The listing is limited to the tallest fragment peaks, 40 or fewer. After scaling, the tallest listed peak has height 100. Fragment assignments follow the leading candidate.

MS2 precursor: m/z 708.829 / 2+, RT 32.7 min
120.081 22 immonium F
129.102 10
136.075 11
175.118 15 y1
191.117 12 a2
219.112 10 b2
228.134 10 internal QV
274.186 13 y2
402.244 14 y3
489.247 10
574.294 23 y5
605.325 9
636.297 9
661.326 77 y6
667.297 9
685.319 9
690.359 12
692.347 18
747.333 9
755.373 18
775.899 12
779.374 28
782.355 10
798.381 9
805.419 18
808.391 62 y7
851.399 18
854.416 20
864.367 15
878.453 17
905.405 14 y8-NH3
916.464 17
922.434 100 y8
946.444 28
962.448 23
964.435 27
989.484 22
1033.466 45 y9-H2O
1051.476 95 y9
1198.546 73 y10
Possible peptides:
1. AFFENFSGDQVR, probability 99%
Matched intensity: 60%
Backbone bonds with an ion: 9 of 11
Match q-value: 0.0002
Protein match: Aldehyde dehydrogenase domain-containing protein (PPAR00522_LOCUS6438, A0A7S0UW23)
Residues whose order the peaks leave open: A1-F2, G8-D9

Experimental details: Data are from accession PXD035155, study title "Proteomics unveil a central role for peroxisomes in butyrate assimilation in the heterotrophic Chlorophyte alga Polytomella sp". Organism of origin: Polytomella sp. SAG 198.80. Experimental condition: strain: SAG 198.80; material: cells; medium: HBP medium with butyrate (1 gC/L); time: exponential growth phase. The enzyme used for digestion was trypsin. Instrument for these spectra: Q Exactive HF.